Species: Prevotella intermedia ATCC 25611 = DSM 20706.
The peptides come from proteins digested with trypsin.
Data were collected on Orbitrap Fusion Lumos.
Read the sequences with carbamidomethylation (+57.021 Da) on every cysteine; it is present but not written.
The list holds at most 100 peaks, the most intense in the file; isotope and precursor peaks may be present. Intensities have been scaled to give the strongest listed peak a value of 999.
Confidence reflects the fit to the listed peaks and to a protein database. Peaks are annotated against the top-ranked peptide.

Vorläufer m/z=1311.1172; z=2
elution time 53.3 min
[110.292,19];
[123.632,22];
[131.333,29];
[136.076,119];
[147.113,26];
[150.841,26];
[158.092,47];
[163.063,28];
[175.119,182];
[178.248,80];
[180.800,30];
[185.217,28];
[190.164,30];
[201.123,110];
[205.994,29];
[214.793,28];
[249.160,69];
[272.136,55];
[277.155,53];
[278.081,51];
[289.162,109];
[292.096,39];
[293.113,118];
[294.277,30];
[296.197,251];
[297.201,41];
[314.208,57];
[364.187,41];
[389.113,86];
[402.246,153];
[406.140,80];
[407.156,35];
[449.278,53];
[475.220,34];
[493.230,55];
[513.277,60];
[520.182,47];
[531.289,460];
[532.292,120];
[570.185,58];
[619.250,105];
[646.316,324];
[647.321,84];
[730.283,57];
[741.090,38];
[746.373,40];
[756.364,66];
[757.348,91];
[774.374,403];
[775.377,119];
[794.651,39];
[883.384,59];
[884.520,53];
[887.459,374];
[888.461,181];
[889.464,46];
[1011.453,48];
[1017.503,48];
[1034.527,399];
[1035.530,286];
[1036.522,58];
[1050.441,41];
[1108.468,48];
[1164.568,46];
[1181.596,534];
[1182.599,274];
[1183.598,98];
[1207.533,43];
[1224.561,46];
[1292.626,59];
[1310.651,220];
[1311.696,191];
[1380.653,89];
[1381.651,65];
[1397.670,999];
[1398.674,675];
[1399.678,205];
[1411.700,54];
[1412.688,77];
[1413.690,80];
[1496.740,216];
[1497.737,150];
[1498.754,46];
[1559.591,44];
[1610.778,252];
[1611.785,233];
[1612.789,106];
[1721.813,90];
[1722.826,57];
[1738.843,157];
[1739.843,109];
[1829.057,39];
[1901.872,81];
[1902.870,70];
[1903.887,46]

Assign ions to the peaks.
m/z 175.119: y1 +R
m/z 289.162: y2 +N
m/z 402.246: y3 +L
m/z 531.289: y4 +E
m/z 646.316: y5 +D
m/z 774.374: y6 +Q
m/z 887.459: y7 +L
m/z 1034.527: y8 +F
m/z 1181.596: y9 +F
m/z 1397.670: y11 +SE
m/z 1496.740: y12 +V
m/z 1610.778: y13 +N
m/z 1738.843: y14 +Q
m/z 1901.872: y15 +M(diox)
m/z 201.123: b2 +LS
m/z 314.208: b3 +L
m/z 883.384: b7
m/z 1011.453: b8 +Q
m/z 1224.561: b10 +NV
m/z 158.092: y1-NH3
m/z 272.136: y2-NH3
m/z 513.277: y4-H2O
m/z 756.364: y6-H2O
m/z 757.348: y6-NH3
m/z 1017.503: y8-NH3
m/z 1164.568: y9-NH3
m/z 1292.626: y10-H2O
m/z 1380.653: y11-NH3
m/z 1721.813: y14-NH3
m/z 296.197: b3-H2O
m/z 1108.468: b9-NH3
m/z 1207.533: b10-NH3
m/z 249.160: internal-LY-CO
m/z 277.155: internal-LY
m/z 278.081: internal-NM(diox)
m/z 292.096: internal-M(diox)Q
m/z 293.113: internal-YE
m/z 364.187: internal-SLY
m/z 406.140: internal-NM(diox)Q
m/z 407.156: internal-YEN
m/z 493.230: internal-SLYE
m/z 520.182: internal-NM(diox)QN
m/z 570.185: internal-YENM(diox)
m/z 136.076: imm. Y
m/z 297.201: b3-H2O iso1
m/z 532.292: y4 iso1
m/z 647.321: y5 iso1
m/z 775.377: y6 iso1
m/z 888.461: y7 iso1
m/z 889.464: y7 iso2
m/z 1035.530: y8 iso1
m/z 1182.599: y9 iso1
m/z 1183.598: y9 iso2
m/z 1381.651: y11-NH3 iso1
m/z 1398.674: y11 iso1
m/z 1399.678: y11 iso2
m/z 1497.737: y12 iso1
m/z 1611.785: y13 iso1
m/z 1612.789: y13 iso2
m/z 1722.826: y14-NH3 iso1
m/z 1739.843: y14 iso1
m/z 1902.870: y15 iso1
m/z 1903.887: y15 iso2

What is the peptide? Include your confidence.
LSLYENM(diox)QNVSEFFLQDELNR
Probability: 90%

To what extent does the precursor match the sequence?
Calc. m/z 1311.1130, error +3.2 ppm.